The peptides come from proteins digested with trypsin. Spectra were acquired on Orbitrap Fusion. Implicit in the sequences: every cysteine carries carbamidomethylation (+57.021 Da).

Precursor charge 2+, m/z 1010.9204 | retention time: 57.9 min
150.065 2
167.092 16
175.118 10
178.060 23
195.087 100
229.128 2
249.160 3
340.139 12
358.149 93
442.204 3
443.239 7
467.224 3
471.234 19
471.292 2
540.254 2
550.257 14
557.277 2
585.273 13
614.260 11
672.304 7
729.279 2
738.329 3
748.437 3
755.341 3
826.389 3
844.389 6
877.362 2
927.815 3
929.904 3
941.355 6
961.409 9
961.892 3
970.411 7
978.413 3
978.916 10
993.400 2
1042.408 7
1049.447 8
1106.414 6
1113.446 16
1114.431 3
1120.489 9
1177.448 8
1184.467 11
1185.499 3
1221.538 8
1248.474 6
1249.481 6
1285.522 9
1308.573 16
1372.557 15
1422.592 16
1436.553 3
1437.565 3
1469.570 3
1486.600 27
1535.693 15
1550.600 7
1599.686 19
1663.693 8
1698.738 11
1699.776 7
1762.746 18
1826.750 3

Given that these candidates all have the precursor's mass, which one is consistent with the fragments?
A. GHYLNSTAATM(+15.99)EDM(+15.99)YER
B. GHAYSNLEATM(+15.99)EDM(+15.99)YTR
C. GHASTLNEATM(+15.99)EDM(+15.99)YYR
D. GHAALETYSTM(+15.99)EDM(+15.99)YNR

Pick A, GHYLNSTAATM(+15.99)EDM(+15.99)YER.

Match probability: 0.99
Explained peaks: 195.087 is b2 | 358.149 is b3 | 1486.600 is y13-CH4SO | 471.234 is b4 | 1599.686 is y14-CH4SO | 1762.746 is y15-CH4SO | 167.092 is a2 | 1113.446 is y9-CH4SO | 1372.557 is y12-CH4SO | 550.257 is y4-CH4SO | 585.273 is b5 | 340.139 is b3-H2O | 614.260 is y4 | 978.916 is precursor-CH4SO++ | 175.118 is y1 | 1285.522 is y11-CH4SO | 1663.693 is y14 | 1177.448 is y9 | 1042.408 is y8-CH4SO | 443.239 is a4 | 1550.600 is y13 | 672.304 is b6 | 1106.414 is y8 | 844.389 is b8 | 1249.481 is y10 13C | 1248.474 is y10 | 826.389 is b8-H2O | 1826.750 is y15 | 755.341 is b7-H2O | 1437.565 is y12 13C | 1436.553 is y12 | 467.224 is y3 | 557.277 is a5 | 729.279 is y5